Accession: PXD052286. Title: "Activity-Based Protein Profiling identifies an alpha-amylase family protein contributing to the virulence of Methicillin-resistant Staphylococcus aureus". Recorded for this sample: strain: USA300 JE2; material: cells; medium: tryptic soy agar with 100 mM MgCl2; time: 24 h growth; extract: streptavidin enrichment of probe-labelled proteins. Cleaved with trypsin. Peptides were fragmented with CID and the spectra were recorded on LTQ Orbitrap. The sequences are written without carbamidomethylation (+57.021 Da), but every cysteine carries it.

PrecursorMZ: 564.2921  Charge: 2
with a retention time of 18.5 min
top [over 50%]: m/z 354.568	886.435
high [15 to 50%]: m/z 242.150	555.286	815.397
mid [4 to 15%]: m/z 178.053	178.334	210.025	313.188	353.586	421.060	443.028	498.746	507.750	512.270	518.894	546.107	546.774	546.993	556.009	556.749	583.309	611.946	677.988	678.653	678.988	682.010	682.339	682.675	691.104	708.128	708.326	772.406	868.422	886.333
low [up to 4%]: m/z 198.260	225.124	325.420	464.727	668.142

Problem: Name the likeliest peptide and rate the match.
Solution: IQATMATTYK, 0.99

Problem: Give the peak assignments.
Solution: b_2-NH3 225.124 | b_2 242.150 | b_3 313.188 | y_9-H2O++ 498.746 | y_9++ 507.750 | y_4 512.270 | prec-H2O++ 555.286 | y_5 583.309 | y_7 815.397 | y_8-H2O 868.422 | y_8 886.435

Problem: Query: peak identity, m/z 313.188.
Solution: m/z 313.188 is due to b_3, that is, the first 3 residues (IQA), charge 1+.

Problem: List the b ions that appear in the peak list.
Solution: b2 and b3.